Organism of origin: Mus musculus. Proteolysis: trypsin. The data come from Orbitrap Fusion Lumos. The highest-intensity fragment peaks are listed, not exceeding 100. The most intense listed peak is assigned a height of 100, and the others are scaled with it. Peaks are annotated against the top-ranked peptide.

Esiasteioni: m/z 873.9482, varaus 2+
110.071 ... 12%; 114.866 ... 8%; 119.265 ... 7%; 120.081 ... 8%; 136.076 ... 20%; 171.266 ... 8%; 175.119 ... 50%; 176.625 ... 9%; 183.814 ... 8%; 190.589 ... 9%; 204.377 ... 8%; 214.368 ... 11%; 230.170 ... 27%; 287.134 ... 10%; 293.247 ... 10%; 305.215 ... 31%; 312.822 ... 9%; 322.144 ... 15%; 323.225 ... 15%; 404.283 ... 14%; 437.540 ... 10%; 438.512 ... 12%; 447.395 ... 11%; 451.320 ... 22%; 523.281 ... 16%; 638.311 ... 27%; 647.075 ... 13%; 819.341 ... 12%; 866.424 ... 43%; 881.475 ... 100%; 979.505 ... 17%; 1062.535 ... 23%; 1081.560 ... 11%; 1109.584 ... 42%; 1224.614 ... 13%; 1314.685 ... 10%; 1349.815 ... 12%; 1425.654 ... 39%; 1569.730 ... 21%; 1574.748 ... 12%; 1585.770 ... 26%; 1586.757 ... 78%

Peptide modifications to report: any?
Yes, as follows: a TMTpro tag on the N-terminus and dioxidation on W1.

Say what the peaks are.
  175.119 y1
  881.475 y7
  1109.584 y9
  1224.614 y10
  523.281 b1
  638.311 b2
  866.424 b4
  979.505 b5
  287.134 y2-NH3
  1062.535 b6-H2O
  136.076 immonium Y
  305.215 intact tag

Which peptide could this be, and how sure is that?
(tmtpro)-W(diox)DLDLTYVTER
Posterior probability: 90%